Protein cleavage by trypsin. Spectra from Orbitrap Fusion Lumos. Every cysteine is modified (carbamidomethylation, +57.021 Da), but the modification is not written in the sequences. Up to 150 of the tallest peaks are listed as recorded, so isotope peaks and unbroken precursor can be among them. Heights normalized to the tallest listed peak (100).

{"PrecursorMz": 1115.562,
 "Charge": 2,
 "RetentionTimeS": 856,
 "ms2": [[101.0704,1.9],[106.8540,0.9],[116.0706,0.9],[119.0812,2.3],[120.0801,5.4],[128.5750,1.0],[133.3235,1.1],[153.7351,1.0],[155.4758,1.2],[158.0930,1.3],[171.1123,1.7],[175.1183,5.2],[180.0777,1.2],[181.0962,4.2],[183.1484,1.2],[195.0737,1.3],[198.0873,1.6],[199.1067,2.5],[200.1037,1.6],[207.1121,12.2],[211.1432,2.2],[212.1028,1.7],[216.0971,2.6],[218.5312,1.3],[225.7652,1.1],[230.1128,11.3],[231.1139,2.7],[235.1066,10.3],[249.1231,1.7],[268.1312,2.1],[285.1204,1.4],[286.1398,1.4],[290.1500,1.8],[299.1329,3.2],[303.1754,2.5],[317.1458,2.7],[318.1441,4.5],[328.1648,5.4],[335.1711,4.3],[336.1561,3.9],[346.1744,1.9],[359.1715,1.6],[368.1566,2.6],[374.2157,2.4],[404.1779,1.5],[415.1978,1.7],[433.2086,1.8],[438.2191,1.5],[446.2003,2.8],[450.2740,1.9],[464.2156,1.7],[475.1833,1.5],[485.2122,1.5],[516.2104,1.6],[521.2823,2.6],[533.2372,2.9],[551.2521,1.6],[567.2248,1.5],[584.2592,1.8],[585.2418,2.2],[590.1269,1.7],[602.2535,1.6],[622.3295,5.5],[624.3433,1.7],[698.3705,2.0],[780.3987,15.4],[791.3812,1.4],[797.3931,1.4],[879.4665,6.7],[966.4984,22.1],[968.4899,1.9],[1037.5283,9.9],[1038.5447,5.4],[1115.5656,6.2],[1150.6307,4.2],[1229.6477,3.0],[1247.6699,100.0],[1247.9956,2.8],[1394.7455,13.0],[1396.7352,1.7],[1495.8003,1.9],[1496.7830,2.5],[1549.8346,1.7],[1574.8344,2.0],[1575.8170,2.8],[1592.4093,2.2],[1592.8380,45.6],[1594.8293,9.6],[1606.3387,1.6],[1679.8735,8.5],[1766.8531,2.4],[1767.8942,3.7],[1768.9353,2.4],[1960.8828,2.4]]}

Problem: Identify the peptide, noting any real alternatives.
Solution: SFTQSSPTFPLASVGTTFAQR, probability 0.99

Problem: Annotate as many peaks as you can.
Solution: Imm-Q 101.07 | Imm-F 120.08 | y1-17 158.09 | int. PT-28 171.11 | y1 175.12 | int. PT-18 181.10 | int. PL-28 183.15 | int. QS-18 198.09 | int. PT 199.11 | int. AQ 200.10 | a2 207.11 | int. PL 211.14 | int. TQ-18 212.10 | int. QS 216.10 | int. TQ 230.11 | int. FT-18 231.11 | b2 235.11 | int. FT 249.12 | int. SPT-18 268.13 | int. SPT 286.14 | int. TQS-18 299.13 | y2 303.18 | int. TQS 317.15 | b3-18 318.14 | int. PTF-18 328.16 | b3 336.16 | int. PTF 346.17 | y3 374.22 | int. TQSS 404.18 | int. SPTF 433.21 | b4-18 446.20 | b4 464.22 | y4 521.28 | b5-18 533.24 | b5 551.25 | y5 622.33 | y12^2+ 624.34 | y7 780.40 | y8 879.47 | y9 966.50 | y10 1037.53 | parent^2+ 1115.57 | y11 1150.63 | y12-18 1229.65 | y12 1247.67 | y13 1394.75 | y14 1495.80 | y15-18 1574.83 | y15-17 1575.82 | y15 1592.84 | y16 1679.87